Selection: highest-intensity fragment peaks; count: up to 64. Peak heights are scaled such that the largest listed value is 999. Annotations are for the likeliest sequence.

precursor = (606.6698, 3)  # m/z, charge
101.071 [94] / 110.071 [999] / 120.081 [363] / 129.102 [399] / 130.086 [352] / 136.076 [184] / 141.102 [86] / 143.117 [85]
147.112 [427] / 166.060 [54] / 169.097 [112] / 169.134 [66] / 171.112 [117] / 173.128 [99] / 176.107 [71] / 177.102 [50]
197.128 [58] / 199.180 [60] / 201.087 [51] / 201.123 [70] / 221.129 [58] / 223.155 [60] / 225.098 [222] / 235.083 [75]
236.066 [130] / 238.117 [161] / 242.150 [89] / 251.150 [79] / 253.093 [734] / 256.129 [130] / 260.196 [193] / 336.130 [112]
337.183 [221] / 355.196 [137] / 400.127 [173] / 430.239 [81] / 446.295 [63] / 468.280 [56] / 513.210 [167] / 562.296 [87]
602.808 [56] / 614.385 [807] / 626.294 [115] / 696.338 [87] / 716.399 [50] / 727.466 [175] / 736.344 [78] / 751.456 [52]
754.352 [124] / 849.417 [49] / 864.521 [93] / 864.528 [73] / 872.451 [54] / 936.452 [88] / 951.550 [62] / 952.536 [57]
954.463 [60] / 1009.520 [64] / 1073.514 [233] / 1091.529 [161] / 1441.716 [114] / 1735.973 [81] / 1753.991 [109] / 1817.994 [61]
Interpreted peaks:
* 147.11 = y1
* 260.20 = y2
* 446.30 = y4
* 614.39 = y6
* 727.47 = y7
* 864.53 = y8
* 951.55 = y9
* 253.09 = b2
* 400.13 = b3
* 513.21 = b4
* 626.29 = b5
* 754.35 = b6
* 954.46 = b8
* 1091.53 = b9
* 602.81 = b10++
* 129.10 = y1-H2O
* 130.09 = y1-NH3
* 235.08 = b2-H2O
* 336.13 = b3-CH4SO
* 562.30 = b5-CH4SO
* 736.34 = b6-H2O
* 849.42 = b7-H2O
* 936.45 = b8-H2O
* 1073.51 = b9-H2O
* 1441.72 = b13-H2O
* 225.10 = a2
* 1817.99 = precursor
* 141.10 = internal-PA-CO
* 169.10 = internal-PA
* 173.13 = internal-LS-CO
* 201.12 = internal-LS
* 223.16 = internal-HL-CO
* 238.12 = internal-PAS-H2O
* 242.15 = internal-LQ
* 251.15 = internal-HL
* 256.13 = internal-PAS
* 355.20 = internal-PASV
* 468.28 = internal-PASVL
* 101.07 = Q immonium
* 110.07 = H immonium
Leading candidate: DHM(+15.99)LLQLSHLPASVLK
Certainty: 99%
PTMs: oxidation on M3
Chemical formula: C81H136N22O23S
Precursor mass error: +0.3 ppm
Share of listed intensity explained: 76%
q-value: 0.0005
Residues the ladder does not order: D1-H2, P11-A12, S13-V14

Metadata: Protease used: trypsin. The instrument in this experiment was Q Exactive. Note that fragments of known charge are reported as if singly charged.